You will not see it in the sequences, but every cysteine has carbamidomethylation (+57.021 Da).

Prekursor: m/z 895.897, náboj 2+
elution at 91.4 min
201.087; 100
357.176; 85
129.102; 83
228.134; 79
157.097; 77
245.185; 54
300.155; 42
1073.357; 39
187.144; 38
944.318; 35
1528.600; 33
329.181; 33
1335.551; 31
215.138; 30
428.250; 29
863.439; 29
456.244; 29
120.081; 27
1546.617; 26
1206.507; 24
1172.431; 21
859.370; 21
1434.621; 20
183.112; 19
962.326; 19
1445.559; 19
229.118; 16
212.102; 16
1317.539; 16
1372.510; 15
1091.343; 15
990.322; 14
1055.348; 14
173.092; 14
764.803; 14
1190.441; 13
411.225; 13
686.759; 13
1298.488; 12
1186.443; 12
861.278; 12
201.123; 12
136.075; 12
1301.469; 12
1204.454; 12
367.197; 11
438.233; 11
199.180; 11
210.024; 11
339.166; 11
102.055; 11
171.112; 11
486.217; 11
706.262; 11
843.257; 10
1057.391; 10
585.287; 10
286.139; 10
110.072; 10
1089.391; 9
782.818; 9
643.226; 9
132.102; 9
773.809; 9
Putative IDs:
* GVAEVEN(+0.98)GEHCDFTIL, 0.90
Molecular formula: C76H115N19O29S
Backbone bonds with an ion: 9 of 15
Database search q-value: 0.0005
From protein: Septin-7 (SEPTIN7, Q16181)
Observed mass: 1789.779 Da
Residues the ladder does not order: G1-V2, N7-D12
Identified fragments: 132.10 [y(1)], 245.19 [y(2)], 1206.51 [y(10)], 1335.55 [y(11)], 1434.62 [y(12)], 157.10 [b(2)], 228.13 [b(3)], 357.18 [b(4)], 456.24 [b(5)], 585.29 [b(6)], 1298.49 [b(12)], 1445.56 [b(13)], 1546.62 [b(14)], 773.81 [b(14)++], 1317.54 [y(11)-H2O], 339.17 [b(4)-H2O], 438.23 [b(5)-H2O], 1528.60 [b(14)-H2O], 764.80 [b(14)-H2O++], 129.10 [a(2)], 329.18 [a(4)], 428.25 [a(5)], 171.11 [internal-VA], 173.09 [internal-AE-CO], 187.14 [internal-TI-CO], 201.09 [internal-AE], 201.12 [internal-EV-CO], 215.14 [internal-TI], 229.12 [internal-EV], 300.16 [internal-VAE], 102.06 [immonium E], 110.07 [immonium H], 120.08 [immonium F]

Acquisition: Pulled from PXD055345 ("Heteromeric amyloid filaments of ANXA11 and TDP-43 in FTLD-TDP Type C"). Biological source: Homo sapiens. Sample conditions: material: prefrontal cortex, sarkosyl-insoluble filament extract; clinical group: FTLD-TDP type C; extract: sarkosyl-insoluble, chymotrypsin digest; fraction: 1. Protein digestion was performed with chymotrypsin. Fragmentation by HCD; spectra measured on Q Exactive Plus.